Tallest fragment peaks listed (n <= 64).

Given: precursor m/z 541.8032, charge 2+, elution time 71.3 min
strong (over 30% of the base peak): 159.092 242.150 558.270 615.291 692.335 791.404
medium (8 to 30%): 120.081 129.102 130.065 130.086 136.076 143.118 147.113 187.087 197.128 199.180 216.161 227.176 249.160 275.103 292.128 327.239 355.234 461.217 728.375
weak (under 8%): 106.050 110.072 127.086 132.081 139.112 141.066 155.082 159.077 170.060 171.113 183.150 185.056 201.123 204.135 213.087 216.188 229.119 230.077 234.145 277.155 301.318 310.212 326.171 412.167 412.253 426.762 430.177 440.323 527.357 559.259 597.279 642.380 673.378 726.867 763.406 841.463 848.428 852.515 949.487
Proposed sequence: GALLLGPPGCGK - very high
PTMs: none | Precursor error: -3.3 ppm | Cleavages seen: 7 of 11 | Organism: Mus musculus | Residues whose order the peaks leave open: G1-L3, P8-C10
Fragment annotation: 615.29 y(7), 242.15 b(3), 558.27 y(6), 728.38 y(8), 147.11 y(1), 355.23 b(4), 129.10 y(1)-H2O, 461.22 y(5), 327.24 a(4), 130.09 y(1)-NH3, 841.46 y(9), 412.17 internal PPGCG, 204.14 y(2)

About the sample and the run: In terms of species, the sample is from Mus musculus. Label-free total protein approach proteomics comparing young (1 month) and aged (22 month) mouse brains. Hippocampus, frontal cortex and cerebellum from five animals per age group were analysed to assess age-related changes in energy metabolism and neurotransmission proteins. Experimental condition: strain: C57BL/10J; extract: SDS lysate, MED FASP LysC and trypsin digest. Digestion enzyme: trypsin. Tandem mass spectra were obtained on Q Exactive HF by means of HCD fragmentation.